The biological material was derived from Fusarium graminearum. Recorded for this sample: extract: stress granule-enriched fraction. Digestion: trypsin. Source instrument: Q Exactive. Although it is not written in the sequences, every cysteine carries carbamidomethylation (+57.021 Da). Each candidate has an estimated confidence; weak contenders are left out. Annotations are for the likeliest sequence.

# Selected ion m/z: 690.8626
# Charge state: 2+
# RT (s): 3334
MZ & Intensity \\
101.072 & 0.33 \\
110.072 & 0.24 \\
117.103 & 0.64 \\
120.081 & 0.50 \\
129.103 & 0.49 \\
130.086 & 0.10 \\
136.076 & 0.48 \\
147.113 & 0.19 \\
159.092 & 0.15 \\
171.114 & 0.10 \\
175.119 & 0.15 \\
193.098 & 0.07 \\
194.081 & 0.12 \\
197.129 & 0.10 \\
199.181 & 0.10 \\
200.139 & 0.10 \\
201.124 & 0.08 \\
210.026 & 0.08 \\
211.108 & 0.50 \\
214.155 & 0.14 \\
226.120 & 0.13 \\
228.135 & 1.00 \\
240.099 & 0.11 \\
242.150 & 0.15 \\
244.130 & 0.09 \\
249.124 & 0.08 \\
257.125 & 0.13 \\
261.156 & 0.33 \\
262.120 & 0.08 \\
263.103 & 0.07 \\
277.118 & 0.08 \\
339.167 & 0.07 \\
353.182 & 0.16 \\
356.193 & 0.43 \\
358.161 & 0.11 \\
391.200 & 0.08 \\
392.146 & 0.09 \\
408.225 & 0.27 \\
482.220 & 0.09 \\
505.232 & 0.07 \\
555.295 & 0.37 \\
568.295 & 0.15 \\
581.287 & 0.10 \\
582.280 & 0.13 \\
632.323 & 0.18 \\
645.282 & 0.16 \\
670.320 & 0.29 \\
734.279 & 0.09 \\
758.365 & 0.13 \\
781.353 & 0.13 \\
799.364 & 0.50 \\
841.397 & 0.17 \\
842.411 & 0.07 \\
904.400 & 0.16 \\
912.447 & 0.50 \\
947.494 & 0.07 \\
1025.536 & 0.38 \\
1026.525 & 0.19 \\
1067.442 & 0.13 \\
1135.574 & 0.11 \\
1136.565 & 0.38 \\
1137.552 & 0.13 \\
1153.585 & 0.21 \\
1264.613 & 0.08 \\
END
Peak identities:
y1 +K: 147.113
y2 +N: 261.156
y3 +F: 408.225
y4 +F: 555.295
y5 +D: 670.320
y6 +E: 799.364
y7 +I: 912.447
y8 +L: 1025.536
y9 +Q: 1153.585
b2 +VQ: 228.135
b3 +Q: 356.193
y1-18: 129.103
y1-17: 130.086
y2-17: 244.130
y3-17: 391.200
y6-18: 781.353
y9-18: 1135.574
y9-17: 1136.565
y9-18^2: 568.295
y10-17: 1264.613
y10-18^2: 632.323
b2-17: 211.108
b3-17: 339.167
a2: 200.139
QL-28 internal: 214.155
QL internal: 242.150
QQ internal: 257.125
FN internal: 262.120
DF internal: 263.103
IED internal: 358.161
EDF internal: 392.146
IEDF internal: 505.232
imm. Q: 101.072
imm. F: 120.081
Call: VQQLIEDFFNK
Match confidence: 99%
Molecular formula: C64H97N15O19
Calculated mass: 1379.7085 Da
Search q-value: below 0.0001
From protein: Endoplasmic reticulum chaperone BIP (FUG_LOCUS188013, A0A2H3FCH4)
Protein positions: 381-391
Order not shown by the fragments: V1-Q2